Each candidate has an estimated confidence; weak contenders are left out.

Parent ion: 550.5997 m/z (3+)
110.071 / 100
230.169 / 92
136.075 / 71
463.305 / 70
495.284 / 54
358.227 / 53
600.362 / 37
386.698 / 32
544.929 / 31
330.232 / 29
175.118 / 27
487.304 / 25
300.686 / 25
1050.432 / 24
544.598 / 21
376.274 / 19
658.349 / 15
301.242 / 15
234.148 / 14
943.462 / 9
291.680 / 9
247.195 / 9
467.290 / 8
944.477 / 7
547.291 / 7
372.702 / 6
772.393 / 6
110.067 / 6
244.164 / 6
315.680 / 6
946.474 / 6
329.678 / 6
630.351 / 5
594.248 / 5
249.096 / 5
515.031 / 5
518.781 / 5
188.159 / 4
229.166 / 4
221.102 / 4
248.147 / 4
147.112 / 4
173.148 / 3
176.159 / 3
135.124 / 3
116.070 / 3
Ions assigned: 110.071 is imm(H); 230.169 is cleaved tag; 136.075 is imm(Y); 463.305 is y2; 495.284 is b2; 358.227 is b1; 600.362 is y3; 386.698 is b4(2+); 544.929 is precursor-17(3+); 330.232 is a1; 300.686 is y3(2+); 1050.432 is b6; 544.598 is precursor-18(3+); 376.274 is y1; 658.349 is b3; 291.680 is y3-18(2+); 467.290 is a2; 772.393 is b4; 329.678 is b3(2+); 630.351 is a3; 594.248 is b7(2+); 248.147 is b2(2+)
Likeliest peptide: [+229.1629]-QHYNC[+45.9877]EHSK[+229.1629]
Assignment confidence: 0.99
Also possible: -
Modifications: a TMT 6/10/11-plex tag on the N-terminus, methylthio (MMTS) blocking on C5 and a TMT 6/10/11-plex tag on K9
Mass error: -5.0 ppm
Explained intensity: 79%
Bond coverage: 7 of 8
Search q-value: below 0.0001

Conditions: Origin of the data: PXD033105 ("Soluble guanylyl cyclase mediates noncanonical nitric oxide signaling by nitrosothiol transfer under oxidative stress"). Species listed for the study: Mus musculus and Rattus norvegicus. The proteins had been digested by trypsin. Instrument: Q Exactive HF.